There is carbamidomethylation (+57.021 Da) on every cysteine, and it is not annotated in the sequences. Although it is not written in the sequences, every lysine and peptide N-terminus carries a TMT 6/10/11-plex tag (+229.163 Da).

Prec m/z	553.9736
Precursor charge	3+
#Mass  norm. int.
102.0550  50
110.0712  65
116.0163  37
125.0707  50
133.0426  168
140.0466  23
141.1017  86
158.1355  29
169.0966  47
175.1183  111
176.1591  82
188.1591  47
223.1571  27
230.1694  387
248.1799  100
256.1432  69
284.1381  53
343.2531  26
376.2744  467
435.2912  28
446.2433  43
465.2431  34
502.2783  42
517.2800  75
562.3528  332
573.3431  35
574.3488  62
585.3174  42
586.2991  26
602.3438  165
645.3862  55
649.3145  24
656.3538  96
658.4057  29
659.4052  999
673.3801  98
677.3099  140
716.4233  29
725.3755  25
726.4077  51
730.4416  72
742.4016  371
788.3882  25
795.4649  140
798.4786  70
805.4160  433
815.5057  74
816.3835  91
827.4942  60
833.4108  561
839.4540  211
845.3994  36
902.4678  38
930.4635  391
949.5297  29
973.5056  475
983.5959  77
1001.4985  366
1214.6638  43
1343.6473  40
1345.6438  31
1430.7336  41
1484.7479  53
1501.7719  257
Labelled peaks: [(102.0550, "E immonium"), (133.0426, "C(cam) immonium"), (141.1017, "int PA-CO"), (169.0966, "int PA"), (230.1694, "cleaved tag"), (256.1432, "int PW-CO"), (284.1381, "int PW"), (376.2744, "y1"), (562.3528, "y2"), (574.3488, "a3"), (585.3174, "b3-NH3"), (602.3438, "b3"), (645.3862, "a4"), (656.3538, "b4-NH3"), (659.4052, "y3"), (673.3801, "b4"), (730.4416, "y4"), (805.4160, "a5"), (816.3835, "b5-NH3"), (827.4942, "y5"), (833.4108, "b5"), (902.4678, "a6"), (930.4635, "b6"), (973.5056, "a7"), (1001.4985, "b7")]
Suggested sequence: RSEACPAPWK (confidence 0.99)
Theoretical neutral mass: 1658.8968 Da | Matched intensity: 68% | Backbone bonds with an ion: 7 of 9 | Protein's organism: Nematostella vectensis | Neutral mass: 1658.899 Da | Order taken from the database: R1-E3

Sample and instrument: Organism of origin: Nematostella vectensis. Sample details: material: decellularized mesoglea (extracellular matrix). The digestion used trypsin. Note that the instrument was Q Exactive.